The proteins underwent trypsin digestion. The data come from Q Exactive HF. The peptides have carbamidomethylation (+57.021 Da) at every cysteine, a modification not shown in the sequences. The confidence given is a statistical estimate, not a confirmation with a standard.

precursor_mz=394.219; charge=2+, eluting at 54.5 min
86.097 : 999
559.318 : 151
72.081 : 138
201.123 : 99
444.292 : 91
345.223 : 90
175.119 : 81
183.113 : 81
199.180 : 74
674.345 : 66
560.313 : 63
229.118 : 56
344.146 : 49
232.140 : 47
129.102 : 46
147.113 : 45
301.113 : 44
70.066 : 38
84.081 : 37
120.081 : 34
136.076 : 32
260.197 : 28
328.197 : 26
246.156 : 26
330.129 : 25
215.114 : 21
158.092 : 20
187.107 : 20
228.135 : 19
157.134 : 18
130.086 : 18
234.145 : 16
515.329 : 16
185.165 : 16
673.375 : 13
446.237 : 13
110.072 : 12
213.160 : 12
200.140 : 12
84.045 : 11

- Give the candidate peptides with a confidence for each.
    LDDVIGR, probability 0.99

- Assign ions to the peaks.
  175.119: y1
232.140: y2
345.223: y3
444.292: y4
559.318: y5
674.345: y6
229.118: b2
344.146: b3
158.092: y1-17
215.114: y2-17
328.197: y3-17
201.123: a2
185.165: int(VI-28)
213.160: int(VI)
330.129: int(DDV)
72.081: imm(V)
86.097: imm(L/I)

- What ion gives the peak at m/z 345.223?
  m/z 345.223, ion y3, the last 3 residues (IGR), charge 1+.

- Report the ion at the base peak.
  Identity of m/z 86.097: imm(L/I) - the immonium ion of leucine or isoleucine.